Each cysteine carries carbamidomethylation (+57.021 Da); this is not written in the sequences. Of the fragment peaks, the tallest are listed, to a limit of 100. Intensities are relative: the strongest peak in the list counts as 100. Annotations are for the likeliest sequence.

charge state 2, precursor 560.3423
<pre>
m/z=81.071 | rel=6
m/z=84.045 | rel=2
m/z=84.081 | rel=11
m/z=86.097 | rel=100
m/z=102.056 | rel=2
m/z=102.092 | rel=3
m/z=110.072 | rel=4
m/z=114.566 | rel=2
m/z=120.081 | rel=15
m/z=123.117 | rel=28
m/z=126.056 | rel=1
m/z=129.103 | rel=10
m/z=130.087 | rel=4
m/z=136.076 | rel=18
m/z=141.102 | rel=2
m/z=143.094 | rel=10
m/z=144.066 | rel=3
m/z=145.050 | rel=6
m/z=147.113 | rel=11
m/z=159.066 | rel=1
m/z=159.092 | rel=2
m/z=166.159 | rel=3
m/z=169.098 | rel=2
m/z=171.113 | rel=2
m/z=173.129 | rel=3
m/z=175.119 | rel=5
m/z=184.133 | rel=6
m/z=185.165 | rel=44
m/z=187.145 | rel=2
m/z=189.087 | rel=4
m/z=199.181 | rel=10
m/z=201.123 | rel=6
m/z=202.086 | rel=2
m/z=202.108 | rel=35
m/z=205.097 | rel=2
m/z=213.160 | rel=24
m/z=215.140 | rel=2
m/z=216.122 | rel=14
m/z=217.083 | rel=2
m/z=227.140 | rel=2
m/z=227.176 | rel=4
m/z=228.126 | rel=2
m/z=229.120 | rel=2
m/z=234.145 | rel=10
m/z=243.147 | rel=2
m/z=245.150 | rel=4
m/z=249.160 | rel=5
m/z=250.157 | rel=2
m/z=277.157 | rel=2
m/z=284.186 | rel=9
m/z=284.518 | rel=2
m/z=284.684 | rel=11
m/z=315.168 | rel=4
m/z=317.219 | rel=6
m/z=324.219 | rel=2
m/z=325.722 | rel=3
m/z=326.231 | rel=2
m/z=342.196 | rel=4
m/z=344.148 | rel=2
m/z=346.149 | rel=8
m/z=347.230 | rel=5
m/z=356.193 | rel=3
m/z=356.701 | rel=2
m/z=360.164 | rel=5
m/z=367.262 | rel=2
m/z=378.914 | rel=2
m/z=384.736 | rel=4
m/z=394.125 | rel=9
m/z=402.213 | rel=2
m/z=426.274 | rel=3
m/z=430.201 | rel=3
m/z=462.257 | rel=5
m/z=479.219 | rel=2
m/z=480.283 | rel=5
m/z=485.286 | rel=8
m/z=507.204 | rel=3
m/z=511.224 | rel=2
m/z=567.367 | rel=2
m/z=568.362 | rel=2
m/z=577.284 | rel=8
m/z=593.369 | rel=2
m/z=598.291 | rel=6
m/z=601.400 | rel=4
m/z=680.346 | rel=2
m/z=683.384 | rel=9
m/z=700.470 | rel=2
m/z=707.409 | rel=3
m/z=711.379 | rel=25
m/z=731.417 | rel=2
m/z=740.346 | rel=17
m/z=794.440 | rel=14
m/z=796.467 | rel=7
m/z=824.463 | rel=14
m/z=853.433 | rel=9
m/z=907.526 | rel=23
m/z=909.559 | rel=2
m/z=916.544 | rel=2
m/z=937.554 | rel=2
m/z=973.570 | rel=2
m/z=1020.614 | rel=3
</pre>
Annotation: 147.11 = y1 +K, 317.22 = y3 +GL, 480.28 = y4 +Y, 593.37 = y5 +L, 707.41 = y6 +N, 794.44 = y7 +S, 907.53 = y8 +L, 1020.61 = y9 +L, 213.16 = b2 +VL, 973.57 = b9, 129.10 = y1-H2O, 130.09 = y1-NH3, 185.17 = a2, 315.17 = LSN internal, 84.08 = imm K-NH3, 86.10 = imm L/I, 136.08 = imm Y
Candidate peptides:
  VLLSNLYGLK (secure, 99%)
Modifications: none
Monoisotopic mass: 1118.6699 Da
Share of listed intensity explained: 40%
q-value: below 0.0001
Organism: Ectocarpus siliculosus
Measured neutral mass: 1118.670 Da
Order taken from the database: G8-L9

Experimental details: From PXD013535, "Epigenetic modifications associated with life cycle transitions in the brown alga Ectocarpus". The sample was sourced from Ectocarpus siliculosus. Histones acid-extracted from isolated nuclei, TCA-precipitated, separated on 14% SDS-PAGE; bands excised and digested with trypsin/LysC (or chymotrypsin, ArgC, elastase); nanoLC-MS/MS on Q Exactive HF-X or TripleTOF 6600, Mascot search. Experimental condition: strain: Ec32; material: histones from isolated nuclei; extract: acid-extracted histones, SDS-PAGE gel band, protease digest. Peptides were produced with trypsin as the protease. Run on Q Exactive HF-X, fragmented with HCD.